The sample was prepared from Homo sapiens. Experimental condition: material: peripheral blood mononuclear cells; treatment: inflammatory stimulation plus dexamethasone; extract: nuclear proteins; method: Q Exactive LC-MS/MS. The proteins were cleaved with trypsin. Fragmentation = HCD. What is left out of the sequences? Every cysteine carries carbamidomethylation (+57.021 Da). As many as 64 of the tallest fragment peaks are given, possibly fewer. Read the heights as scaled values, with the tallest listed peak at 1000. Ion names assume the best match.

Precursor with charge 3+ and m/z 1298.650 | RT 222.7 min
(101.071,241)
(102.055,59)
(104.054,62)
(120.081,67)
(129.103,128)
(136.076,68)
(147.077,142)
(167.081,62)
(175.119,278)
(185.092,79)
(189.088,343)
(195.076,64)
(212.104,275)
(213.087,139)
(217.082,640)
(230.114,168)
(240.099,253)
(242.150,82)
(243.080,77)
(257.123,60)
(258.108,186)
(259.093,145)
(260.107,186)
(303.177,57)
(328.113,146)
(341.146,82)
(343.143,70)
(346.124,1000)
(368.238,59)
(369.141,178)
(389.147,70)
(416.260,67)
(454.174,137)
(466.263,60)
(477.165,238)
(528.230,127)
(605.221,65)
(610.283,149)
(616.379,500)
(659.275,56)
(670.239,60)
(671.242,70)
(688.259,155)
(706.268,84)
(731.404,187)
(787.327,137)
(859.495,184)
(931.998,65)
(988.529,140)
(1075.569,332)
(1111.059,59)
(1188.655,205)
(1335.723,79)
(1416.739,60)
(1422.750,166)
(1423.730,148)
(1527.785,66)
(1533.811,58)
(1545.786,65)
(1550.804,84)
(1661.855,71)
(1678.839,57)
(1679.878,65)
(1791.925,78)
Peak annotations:
y1 +R	175.119
y2 +Q	303.177
y3 +L	416.260
y5 +SL	616.379
y6 +D	731.404
y7 +K	859.495
y8 +E	988.529
y9 +S	1075.569
y10 +L	1188.655
y11 +F	1335.723
y12 +S	1422.750
y13 +Q	1550.804
y16++ +ALQ	931.998
y19++ +ETQ	1111.059
y24++	1416.739
b2 +SE	217.082
b3 +E	346.124
b4 +M	477.165
b5 +Q	605.221
b6 +T	706.268
y14-NH3	1661.855
b3-H2O	328.113
b6-H2O	688.259
b7-H2O	787.327
a2	189.088
int QT-H2O	212.104
int QT	230.114
int QE-H2O	240.099
int QL	242.150
int QQ	257.123
int QE	258.108
int EE	259.093
int MQ	260.107
int EMQ	389.147
imm. Q	101.071
imm. E	102.055
imm. M	104.054
imm. F	120.081
Best match: SEEMQTVQQEQLLQETQALQQSFLSEKDSLLQR at M+1 [0.90]
PTMs: none
Elemental formula: C164H270N46O61S
Matched intensity: 75%
Bonds covered: 20 of 32
Source protein: Plectin (PLEC, Q15149)
Residues: 2610-2642
Taxon: Homo sapiens
Precursor neutral mass: 3892.928 Da (M+1 peak)
Residues whose order the peaks leave open: S1-E2, V7-Q9, E10-Q14, E15-Q17, A18-Q20, S29-L30